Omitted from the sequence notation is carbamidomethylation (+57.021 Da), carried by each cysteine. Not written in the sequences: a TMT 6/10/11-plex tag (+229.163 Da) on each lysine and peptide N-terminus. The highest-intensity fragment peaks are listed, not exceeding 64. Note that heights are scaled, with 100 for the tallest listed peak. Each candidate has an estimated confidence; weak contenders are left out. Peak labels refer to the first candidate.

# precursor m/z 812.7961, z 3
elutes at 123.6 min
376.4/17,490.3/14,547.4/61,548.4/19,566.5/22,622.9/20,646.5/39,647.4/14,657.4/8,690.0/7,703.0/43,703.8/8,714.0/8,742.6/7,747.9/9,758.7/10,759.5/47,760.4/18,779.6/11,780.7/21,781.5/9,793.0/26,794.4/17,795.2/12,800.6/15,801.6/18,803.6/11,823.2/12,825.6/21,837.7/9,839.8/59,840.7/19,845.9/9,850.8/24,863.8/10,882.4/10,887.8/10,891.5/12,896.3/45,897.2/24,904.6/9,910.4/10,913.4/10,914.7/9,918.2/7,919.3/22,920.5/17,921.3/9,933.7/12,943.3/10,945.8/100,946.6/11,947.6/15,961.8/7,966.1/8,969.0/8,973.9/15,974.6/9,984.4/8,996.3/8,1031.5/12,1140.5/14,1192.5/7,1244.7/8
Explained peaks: 376.4 (y1 +K), 490.3 (y2 +N), 547.4 (y3 +G), 646.5 (y4 +V), 759.5 (y5 +I), 566.5 (b6++), 1244.7 (b7 +I), 622.9 (b7++), 703.0 (b8++ +C), 839.8 (b10++ +LC), 896.3 (b11++ +I), 945.8 (b12++ +V), 742.6 (y5-NH3), 803.6 (a3 or y12++), 548.4 (y3 13C), 647.4 (y4 13C), 760.4 (y5 13C)
Top hit: KMLGNEICLCIVGNK
How sure: 99%
Competing matches: n/a
Precursor mass error: -0.3 ppm | Explained intensity: 49% | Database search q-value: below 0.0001 | From protein: Ras-related protein Rab-21 (RAB21, Q9UL25) | Species: Homo sapiens | Neutral mass: 2435.366 Da | Order not fixed by the main ion series: K1-E6, L9-C10

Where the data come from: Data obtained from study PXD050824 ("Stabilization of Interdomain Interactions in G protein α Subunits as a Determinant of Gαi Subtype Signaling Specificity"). organism=Homo sapiens. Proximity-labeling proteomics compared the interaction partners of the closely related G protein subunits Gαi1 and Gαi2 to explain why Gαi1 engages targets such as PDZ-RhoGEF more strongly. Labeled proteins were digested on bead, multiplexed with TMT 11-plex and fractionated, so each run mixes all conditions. The peptides come from proteins digested with trypsin. The fragmentation method was CID, and the measurements were made on Orbitrap Fusion. Fragment masses are of low resolution, good to about 0.5 m/z.